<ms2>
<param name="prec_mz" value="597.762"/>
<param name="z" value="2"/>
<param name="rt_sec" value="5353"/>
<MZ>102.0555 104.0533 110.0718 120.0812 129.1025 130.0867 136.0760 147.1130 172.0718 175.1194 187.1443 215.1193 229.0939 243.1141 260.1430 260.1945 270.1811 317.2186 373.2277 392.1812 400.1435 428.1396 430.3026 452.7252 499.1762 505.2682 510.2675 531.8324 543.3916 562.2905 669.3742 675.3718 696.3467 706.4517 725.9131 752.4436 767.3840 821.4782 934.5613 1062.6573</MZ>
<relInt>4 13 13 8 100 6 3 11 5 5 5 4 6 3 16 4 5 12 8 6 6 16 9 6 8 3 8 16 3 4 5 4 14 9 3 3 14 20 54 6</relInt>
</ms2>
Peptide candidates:
- C[+39.9949]FHAWSTFR	0.75
Observed mass: 1193.509 Da
Assignments:
  175.12 y1
  510.27 y4
  696.35 y5
  767.38 y6
  452.73 y7^2+
  428.14 b3
  499.18 b4
  400.14 a3
  110.07 H immonium
  120.08 F immonium

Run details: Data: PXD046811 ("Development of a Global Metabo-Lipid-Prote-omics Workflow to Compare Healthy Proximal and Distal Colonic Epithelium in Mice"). Organism: Mus musculus. Experimental condition: genotype: wild type; health: healthy. Enzyme used for proteolysis: trypsin. Spectra were acquired by HCD fragmentation; the instrument was Q Exactive HF-X.